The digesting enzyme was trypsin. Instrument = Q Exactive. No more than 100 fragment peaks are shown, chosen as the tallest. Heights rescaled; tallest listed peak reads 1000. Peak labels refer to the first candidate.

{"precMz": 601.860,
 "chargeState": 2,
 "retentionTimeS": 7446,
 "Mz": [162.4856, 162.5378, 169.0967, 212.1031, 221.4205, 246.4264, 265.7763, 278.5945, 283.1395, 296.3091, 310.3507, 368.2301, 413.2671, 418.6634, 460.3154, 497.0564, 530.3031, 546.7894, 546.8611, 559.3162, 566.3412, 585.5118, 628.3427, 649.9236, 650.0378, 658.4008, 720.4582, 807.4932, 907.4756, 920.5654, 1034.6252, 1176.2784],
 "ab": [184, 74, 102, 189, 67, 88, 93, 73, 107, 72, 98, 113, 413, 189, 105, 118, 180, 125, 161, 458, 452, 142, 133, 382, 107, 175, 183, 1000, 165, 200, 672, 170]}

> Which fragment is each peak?
460.3154 y4+
720.4582 y6+
807.4932 y7+
920.5654 y8+
1034.6252 y9+
566.3412 y10++
169.0967 b2+
283.1395 b3+
212.1031 internal-PN

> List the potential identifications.
* APNISFLTVLK (prob. 99%)

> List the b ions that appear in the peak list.
b2 and b3.

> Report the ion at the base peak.
At m/z 807.4932: y7+, corresponding to the last 7 residues (SFLTVLK), charge 1+.

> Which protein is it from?
ABC-type xenobiotic transporter (ABCB4, A0A3G2BZ65, Carassius auratus), residues 689 to 699.

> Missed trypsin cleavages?
It has none.